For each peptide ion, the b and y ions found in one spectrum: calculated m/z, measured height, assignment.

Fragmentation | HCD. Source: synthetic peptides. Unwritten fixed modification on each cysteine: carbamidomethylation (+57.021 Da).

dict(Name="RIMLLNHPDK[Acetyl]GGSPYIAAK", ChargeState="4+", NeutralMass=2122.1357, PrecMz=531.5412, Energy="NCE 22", Mz=[147.1128, 218.1499, 289.1870, 331.6972, 375.2133, 402.2711, 420.9009, 439.7551, 439.9081, 458.9152, 487.9259, 545.7949, 565.3344, 623.3273, 630.8477, 636.0049, 659.3585, 662.3872, 687.8692, 731.3852, 741.4440, 748.8782, 749.4192, 806.4407, 861.4432, 863.4622, 878.5029], height=[2, 4, 8, 66, 6, 11, 8, 8, 23, 15, 60, 4, 14, 2, 22, 2, 23, 100, 44, 70, 2, 2, 7, 4, 9, 2, 3], label=["y1+", "y2+", "y3+", "y6++", "y7++", "y4+", "b10+++", "b7++", "b11+++", "b12+++", "b13+++", "b9++", "y5+", "y12++", "b10++", "b17+++", "b11++", "y6+", "b12++", "b13++", "b6+", "y14++", "y7+", "y8+", "b15++", "y9+", "b7+"])

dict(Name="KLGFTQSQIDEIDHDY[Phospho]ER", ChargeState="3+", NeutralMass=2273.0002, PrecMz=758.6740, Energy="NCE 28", Mz=[175.1190, 242.1863, 400.1422, 457.6556, 514.1977, 547.1912, 547.3239, 559.7957, 578.7190, 636.2324, 662.2181, 675.3824, 692.7745, 799.2770, 800.3198, 806.9019, 890.4730, 914.3040, 914.8729, 988.4071, 1016.9178, 1027.3881, 1073.4598, 1118.5841, 1156.4307, 1247.6266, 1271.4576, 1475.7377], height=[29, 15, 34, 28, 17, 16, 4, 7, 28, 8, 20, 6, 6, 37, 28, 6, 7, 50, 41, 18, 100, 15, 55, 17, 9, 19, 19, 6], label=["y1+", "b2+", "y5++", "y6++", "y7++", "y3+", "b5+", "b10++", "y8++", "y9++", "y4+", "b6+", "y10++", "y5+", "y12++", "b14++", "b8+", "y6+", "y14++", "y15++", "y16++", "y7+", "y17++", "b10+", "y8+", "b11+", "y9+", "b13+"])

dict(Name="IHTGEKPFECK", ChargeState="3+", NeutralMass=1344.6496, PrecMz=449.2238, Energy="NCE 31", Mz=[147.1128, 251.1503, 307.1435, 340.6573, 352.1979, 404.7047, 436.1860, 497.7368, 520.2640, 538.2620, 548.2606, 583.2545, 600.2793, 616.7900, 680.3073, 808.4022, 994.4662, 1095.5139], height=[27, 89, 55, 73, 9, 6, 14, 15, 10, 10, 90, 34, 5, 13, 100, 8, 8, 4], label=["y1+", "b2+", "y2+", "y5++", "b3+", "y6++", "y3+", "y8++", "b9++", "b5+", "y9++", "y4+", "b10++", "y10++", "y5+", "y6+", "y8+", "y9+"])